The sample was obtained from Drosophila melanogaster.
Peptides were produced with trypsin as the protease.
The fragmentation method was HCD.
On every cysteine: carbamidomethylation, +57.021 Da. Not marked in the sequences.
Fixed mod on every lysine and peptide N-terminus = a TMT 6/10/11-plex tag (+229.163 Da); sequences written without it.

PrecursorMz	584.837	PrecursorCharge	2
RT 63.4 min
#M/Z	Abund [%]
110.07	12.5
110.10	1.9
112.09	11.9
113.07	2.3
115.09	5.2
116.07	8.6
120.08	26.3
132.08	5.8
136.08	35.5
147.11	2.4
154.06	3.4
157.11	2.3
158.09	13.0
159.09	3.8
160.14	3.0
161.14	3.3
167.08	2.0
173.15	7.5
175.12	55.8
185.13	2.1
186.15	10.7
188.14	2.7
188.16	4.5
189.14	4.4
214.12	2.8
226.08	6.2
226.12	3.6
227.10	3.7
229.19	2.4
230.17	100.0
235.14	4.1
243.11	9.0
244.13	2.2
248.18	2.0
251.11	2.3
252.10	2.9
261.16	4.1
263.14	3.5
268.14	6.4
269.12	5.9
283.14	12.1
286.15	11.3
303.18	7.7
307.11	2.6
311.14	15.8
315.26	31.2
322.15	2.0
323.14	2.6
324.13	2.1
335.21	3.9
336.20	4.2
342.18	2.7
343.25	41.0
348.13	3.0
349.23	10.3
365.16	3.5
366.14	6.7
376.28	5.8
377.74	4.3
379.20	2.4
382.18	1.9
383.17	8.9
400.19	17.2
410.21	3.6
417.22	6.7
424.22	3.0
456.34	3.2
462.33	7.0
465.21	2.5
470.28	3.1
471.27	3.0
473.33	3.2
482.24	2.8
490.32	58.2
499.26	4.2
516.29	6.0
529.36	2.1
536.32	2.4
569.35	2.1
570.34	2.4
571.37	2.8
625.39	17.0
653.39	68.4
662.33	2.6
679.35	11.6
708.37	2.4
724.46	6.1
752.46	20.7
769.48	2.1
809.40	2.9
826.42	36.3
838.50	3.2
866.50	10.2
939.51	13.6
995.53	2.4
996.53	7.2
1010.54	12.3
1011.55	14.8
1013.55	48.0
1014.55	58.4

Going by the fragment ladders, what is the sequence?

The neutral mass of the precursor (m/z 584.837, 2+) is 1167.659 Da.

The y series is read from the C-terminus and starts from water plus a proton (19.018):
y1 175.12: +156.10 = R
y2 303.18: +128.06 = Q
y3 417.22: +114.04 = N
y4 516.29: +99.07 = V
y5 679.35: +163.06 = Y
y6 826.42: +147.07 = F
Going from the last y ion to the whole peptide (MH+): 342.25 = L/I with the terminal +229.16

b ions read from the N-terminal end; the starting point is a proton (1.007):
b1 343.25: +342.24 = L/I with the terminal +229.16
b2 490.32: +147.07 = F
b3 653.39: +163.07 = Y
b4 752.46: +99.07 = V
b5 866.50: +114.04 = N
End of the b ladder to MH+ - H2O: 284.16 = possibly Q + R (order not shown)

Calculated mass 1167.660 Da; matched peptide IFYVNQR. Note that the steps do not separate L from I.

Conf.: 99%
Peaks accounted for: R-NH3 immonium = 112.09, F immonium = 120.08, Y immonium = 136.08, y1-H2O = 157.11, y1-NH3 = 158.09, y1 = 175.12, int VN = 214.12, cleaved tag = 230.17, int YV-CO = 235.14, int NQ = 243.11, int YV = 263.14, int FY-CO = 283.14, y2-NH3 = 286.15, y2 = 303.18, int FY = 311.14, a1 = 315.26, int VNQ = 342.18, b1 = 343.25, y3-NH3 = 400.19, int FYV = 410.21, y3 = 417.22, a2 = 462.33, b2 = 490.32, y4-NH3 = 499.26, y4 = 516.29, a3 = 625.39, b3 = 653.39, y5-NH3 = 662.33, y5 = 679.35, a4 = 724.46, b4 = 752.46, y6-NH3 = 809.40, y6 = 826.42, a5 = 838.50, b5 = 866.50